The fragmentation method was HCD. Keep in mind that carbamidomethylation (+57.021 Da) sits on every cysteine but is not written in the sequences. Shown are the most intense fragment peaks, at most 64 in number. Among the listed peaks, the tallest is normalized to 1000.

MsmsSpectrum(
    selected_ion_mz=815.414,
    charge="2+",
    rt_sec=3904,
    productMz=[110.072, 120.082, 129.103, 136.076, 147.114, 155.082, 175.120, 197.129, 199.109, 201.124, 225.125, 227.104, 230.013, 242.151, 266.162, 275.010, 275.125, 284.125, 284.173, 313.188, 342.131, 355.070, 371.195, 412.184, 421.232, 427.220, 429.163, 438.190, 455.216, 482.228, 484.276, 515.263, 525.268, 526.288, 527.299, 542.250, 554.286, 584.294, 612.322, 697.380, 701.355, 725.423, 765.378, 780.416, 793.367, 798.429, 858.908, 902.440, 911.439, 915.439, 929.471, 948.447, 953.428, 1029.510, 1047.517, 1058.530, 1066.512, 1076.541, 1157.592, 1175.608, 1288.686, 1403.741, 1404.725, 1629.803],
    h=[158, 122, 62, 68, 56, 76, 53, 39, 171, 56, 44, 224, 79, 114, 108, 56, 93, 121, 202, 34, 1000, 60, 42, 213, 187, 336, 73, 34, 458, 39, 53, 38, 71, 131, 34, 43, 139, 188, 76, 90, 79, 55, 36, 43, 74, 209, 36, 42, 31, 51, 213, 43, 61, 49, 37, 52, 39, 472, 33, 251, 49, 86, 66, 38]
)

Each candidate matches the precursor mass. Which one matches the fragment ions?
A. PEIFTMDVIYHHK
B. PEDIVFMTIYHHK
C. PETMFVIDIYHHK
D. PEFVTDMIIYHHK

PEDIVFMTIYHHK, candidate B.

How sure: 0.99
Annotated peaks:
147.114  y1
284.173  y2
421.232  y3
584.294  y4
697.380  y5
798.429  y6
929.471  y7
1076.541  y8
1175.608  y9
1288.686  y10
227.104  b2
342.131  b3
455.216  b4
554.286  b5
701.355  b6
129.103  y1-H2O
266.162  y2-H2O
780.416  y6-H2O
1058.530  y8-H2O
1157.592  y9-H2O
915.439  b8-H2O
199.109  a2
427.220  a4
526.288  a5
275.125  HH internal
438.190  YHH internal
515.263  TIYH internal
110.072  Imm-H
120.082  Imm-F
136.076  Imm-Y